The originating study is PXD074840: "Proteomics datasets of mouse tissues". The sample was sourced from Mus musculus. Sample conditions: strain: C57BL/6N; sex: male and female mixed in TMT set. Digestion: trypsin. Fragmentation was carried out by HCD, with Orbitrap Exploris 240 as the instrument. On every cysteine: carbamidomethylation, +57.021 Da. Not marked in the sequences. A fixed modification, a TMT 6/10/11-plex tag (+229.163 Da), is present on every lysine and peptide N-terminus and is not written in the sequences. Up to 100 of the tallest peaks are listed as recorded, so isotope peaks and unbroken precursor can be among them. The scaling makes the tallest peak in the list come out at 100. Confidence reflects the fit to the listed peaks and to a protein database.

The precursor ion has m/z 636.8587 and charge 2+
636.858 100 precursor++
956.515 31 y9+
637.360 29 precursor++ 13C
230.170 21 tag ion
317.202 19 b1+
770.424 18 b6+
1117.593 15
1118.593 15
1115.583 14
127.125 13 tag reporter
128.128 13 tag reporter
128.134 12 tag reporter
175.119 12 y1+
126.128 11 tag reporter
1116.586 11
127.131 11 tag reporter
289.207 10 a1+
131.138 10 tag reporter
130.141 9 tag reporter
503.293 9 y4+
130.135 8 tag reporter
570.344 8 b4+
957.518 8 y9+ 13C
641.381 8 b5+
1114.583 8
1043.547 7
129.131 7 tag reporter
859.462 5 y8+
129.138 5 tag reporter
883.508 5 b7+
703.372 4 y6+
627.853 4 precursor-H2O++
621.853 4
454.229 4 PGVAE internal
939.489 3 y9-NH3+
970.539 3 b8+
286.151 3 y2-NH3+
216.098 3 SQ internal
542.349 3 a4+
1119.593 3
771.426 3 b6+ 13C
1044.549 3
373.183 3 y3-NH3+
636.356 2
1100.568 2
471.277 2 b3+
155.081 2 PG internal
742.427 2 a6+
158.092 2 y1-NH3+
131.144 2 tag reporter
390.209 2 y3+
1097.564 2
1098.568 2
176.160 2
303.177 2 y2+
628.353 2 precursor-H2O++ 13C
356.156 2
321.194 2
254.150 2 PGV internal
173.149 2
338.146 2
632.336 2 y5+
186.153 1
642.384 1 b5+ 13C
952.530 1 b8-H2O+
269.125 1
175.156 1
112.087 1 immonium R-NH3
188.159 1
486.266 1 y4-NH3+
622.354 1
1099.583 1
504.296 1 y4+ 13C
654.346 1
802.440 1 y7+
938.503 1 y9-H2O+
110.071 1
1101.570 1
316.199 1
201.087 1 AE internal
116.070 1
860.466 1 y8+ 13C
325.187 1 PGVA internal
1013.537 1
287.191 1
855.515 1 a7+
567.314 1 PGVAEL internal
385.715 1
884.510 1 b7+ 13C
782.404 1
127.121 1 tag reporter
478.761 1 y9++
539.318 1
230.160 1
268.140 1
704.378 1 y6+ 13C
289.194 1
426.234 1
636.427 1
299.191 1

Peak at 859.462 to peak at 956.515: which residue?
The step is 97.053; proline (P) has residue mass 97.053 and matches it.

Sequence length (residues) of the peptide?
Number of residues: 10.

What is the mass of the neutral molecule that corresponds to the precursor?
With 1.00728 as the proton mass, (m/z − 1.00728) × 2 = 1271.703 Da.

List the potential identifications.
SPGVAELSQR - near certain, 99%

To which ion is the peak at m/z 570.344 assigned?
m/z 570.344: b4+, the first 4 residues (SPGV), charge 1+.

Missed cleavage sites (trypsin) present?
None were missed.

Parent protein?
Solute carrier family 22 member 1 (Slc22a1, O08966), residues 52 to 61 (shared; other genes: 1).

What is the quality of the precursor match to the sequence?
The m/z should be 636.8591 in theory, so the error is -0.6 ppm.